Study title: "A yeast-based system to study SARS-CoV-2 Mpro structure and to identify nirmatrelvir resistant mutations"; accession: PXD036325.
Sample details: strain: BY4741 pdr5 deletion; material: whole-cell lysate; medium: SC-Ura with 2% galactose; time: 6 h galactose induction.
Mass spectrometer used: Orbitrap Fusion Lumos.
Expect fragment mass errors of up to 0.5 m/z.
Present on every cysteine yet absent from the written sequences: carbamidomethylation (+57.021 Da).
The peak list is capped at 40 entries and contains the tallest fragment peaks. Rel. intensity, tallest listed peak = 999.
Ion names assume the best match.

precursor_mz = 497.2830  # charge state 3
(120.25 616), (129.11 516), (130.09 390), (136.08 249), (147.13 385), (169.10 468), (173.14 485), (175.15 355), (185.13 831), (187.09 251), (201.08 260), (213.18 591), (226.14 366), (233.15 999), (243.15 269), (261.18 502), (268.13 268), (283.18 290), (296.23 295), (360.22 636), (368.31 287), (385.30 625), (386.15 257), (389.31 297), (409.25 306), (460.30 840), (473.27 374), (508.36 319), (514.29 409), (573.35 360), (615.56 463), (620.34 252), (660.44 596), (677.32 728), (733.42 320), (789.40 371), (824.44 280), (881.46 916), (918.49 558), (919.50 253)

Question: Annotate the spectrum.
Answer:
* 129.11 = y1-H2O
* 147.13 = y1
* 233.15 = a2
* 243.15 = b2-H2O
* 261.18 = b2
* 360.22 = b3
* 389.31 = y3
* 460.30 = y4
* 473.27 = b4
* 573.35 = y5
* 615.56 = y11++
* 660.44 = y6
* 789.40 = y7
* 918.49 = y8
* 919.50 = y8 13C

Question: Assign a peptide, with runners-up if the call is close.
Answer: M[+15.9949]LVLVEESLANKK
Estimated confidence: 0.99

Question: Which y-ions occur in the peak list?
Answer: y1, y3, y4, y5, y6, y7, y8 and y11.